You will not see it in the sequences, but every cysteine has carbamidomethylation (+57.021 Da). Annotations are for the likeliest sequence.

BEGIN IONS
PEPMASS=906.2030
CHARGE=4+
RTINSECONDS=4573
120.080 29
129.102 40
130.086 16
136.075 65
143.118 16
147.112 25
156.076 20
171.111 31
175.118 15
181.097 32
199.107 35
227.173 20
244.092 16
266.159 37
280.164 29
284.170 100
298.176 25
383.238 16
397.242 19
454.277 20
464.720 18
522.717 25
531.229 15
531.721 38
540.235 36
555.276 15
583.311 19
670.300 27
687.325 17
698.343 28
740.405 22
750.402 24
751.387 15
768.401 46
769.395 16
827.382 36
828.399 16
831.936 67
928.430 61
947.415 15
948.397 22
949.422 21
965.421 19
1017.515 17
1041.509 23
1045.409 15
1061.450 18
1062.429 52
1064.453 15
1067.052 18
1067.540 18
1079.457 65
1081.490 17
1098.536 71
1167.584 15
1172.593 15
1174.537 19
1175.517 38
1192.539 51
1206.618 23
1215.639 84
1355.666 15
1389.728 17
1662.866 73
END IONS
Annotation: 147.112 is y1 +K, 284.170 is y2 +H, 383.238 is y3 +V, 454.277 is y4 +A, 583.311 is y5 +E, 698.343 is y6 +D, 827.382 is y7 +E, 928.430 is y8 +T, 464.720 is y8++, 1041.509 is y9 +L, 1098.536 is y10 +G, 1355.666 is y13 +GTV, 1662.866 is y16 +PPI, 831.936 is y16++, 1017.515 is y19++ +FSH, 1067.052 is y20++ +V, 1215.639 is y23++ +PTV, 244.092 is b2 +QD, 687.325 is b6, 965.421 is b8 +YD, 1079.457 is b9 +N, 540.235 is b9++, 1192.539 is b10 +I, 129.102 is y1-H2O, 130.086 is y1-NH3, 266.159 is y2-H2O, 1206.618 is y23-H2O++, 555.276 is b5-NH3, 670.300 is b6-NH3, 947.415 is b8-H2O, 948.397 is b8-NH3, 1061.450 is b9-H2O, 1062.429 is b9-NH3, 531.229 is b9-H2O++, 531.721 is b9-NH3++, 1174.537 is b10-H2O, 1175.517 is b10-NH3, 143.118 is int IG-CO, 171.111 is int IG, 181.097 is int PT-H2O, 199.107 is int PT, 280.164 is int PTV-H2O, 298.176 is int PTV, 397.242 is int PTVV, 120.080 is Imm-F, 136.075 is Imm-Y
Proposed peptide: QDSKLDYDNIPTVVFSHPPIGTVGLTEDEAVHK
Posterior probability: 99%
Modified residues: none
Elemental formula: C161H249N41O54
Calculated mass: 3620.7999 Da
Share of listed intensity explained: 82%
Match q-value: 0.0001
Protein: Glutathione reductase, mitochondrial (Gsr, P47791)
Organism: Mus musculus
Observed mass: 3620.783 Da
Order not shown by the fragments: Q1-D2, S3-D6, Y7-D8, P11-V13, F15-H17, P18-I20, G21-V23

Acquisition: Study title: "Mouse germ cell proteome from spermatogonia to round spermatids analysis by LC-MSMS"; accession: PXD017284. The sample comes from Mus musculus. Sample conditions: material: male germ cells; fraction: fraction 2. Enzyme used for proteolysis: trypsin. Run on Q Exactive HF, fragmented with HCD.